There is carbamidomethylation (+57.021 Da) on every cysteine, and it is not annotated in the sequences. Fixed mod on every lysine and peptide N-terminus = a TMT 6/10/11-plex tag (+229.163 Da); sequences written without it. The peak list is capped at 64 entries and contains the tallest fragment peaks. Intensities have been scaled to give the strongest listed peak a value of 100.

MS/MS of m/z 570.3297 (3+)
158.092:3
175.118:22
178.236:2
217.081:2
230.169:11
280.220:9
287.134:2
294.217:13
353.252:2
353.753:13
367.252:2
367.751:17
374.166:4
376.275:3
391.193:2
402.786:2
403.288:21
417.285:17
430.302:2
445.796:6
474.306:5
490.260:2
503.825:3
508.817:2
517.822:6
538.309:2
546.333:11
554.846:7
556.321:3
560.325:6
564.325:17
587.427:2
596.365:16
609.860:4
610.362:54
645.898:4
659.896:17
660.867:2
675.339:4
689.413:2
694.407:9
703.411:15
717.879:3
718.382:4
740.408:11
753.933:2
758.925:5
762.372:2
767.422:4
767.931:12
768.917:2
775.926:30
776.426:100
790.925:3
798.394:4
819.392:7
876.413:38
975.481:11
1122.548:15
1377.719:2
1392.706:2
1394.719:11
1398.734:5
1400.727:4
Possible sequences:
  KFVGGSGQVSER 99%
Modifications: only the fixed ones | Mass error: -0.1 ppm | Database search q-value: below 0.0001 | Order taken from the database: none
Identified fragments:
y1 175.12
y3 391.19
y4 490.26
y6 675.34
y7 762.37
y8 819.39
y9 876.41
y10 975.48
y11 1122.55
b1 587.43
b1^2 294.22
b2^2 367.75
b3^2 417.29
b4^2 445.80
b5^2 474.31
b6^2 517.82
b7^2 546.33
b8^2 610.36
b9^2 659.90
b10^2 703.41
b11^2 767.93
y1-NH3 158.09
y2-NH3 287.13
y3-NH3 374.17
b6-H2O^2 508.82
b10-H2O^2 694.41
b11-H2O^2 758.93
parent-H2O^3 564.33
internal SE 217.08
cleaved tag 230.17

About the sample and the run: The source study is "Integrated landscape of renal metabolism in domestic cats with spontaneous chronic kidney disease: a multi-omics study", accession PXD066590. The material is from Felis catus. The sample: material: kidney cortex. The peptides result from digestion with trypsin. Spectrometer: Orbitrap Fusion Lumos.